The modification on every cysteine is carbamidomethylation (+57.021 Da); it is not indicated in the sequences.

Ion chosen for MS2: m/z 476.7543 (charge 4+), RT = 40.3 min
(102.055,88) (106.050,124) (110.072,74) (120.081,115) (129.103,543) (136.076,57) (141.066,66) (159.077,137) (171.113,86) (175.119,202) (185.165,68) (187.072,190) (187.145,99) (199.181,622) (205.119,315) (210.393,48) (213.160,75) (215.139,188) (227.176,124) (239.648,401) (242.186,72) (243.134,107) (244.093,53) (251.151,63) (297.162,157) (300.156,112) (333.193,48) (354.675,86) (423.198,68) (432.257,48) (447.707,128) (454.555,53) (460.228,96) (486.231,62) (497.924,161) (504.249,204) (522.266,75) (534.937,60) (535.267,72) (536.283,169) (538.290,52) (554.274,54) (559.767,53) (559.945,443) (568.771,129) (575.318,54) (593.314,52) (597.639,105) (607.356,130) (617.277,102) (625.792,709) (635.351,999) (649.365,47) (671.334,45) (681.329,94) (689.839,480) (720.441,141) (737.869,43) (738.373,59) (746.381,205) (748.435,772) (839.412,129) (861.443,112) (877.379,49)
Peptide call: IIGEIKNELGEDDFRR
Probability: 99%
Mods: none; Monoisotopic mass: 1902.9799 Da; Error: +4.3 ppm; Explained intensity: 57%; Backbone bonds with an ion: 12 of 15; Protein: Hemicentin-1-like (LOC116297261, A0A6P8I0R0); Order not fixed by the main ion series: G3-E4, G10-E11, F14-R15
What each peak is:
y1 175.119
y3++ 239.648
y4 593.314
y4++ 297.162
y5++ 354.675
y7++ 447.707
y8++ 504.249
y9++ 568.771
y10++ 625.792
y11++ 689.839
y11+++ 460.228
y12++ 746.381
y12+++ 497.924
y14++ 839.412
y14+++ 559.945
y15+++ 597.639
b2 227.176
y7-NH3 877.379
y9-H2O++ 559.767
y10-NH3++ 617.277
y11-NH3++ 681.329
y12-NH3++ 737.869
a2 199.181
int GE-CO 159.077
int IG 171.113
int GE 187.072
int EI-CO 215.139
int IK 242.186
int EI 243.134
int NE 244.093
int IGE 300.156
immonium E 102.055
immonium F 120.081
y12-NH3++ M+1 738.373

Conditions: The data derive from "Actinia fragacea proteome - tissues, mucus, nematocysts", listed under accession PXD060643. The analysed material came from Actinia fragacea. Sample conditions: extract: SDT buffer protein extract, trypsin digest. The digesting enzyme was trypsin. Fragmentation was carried out by HCD, with Q Exactive HF as the instrument.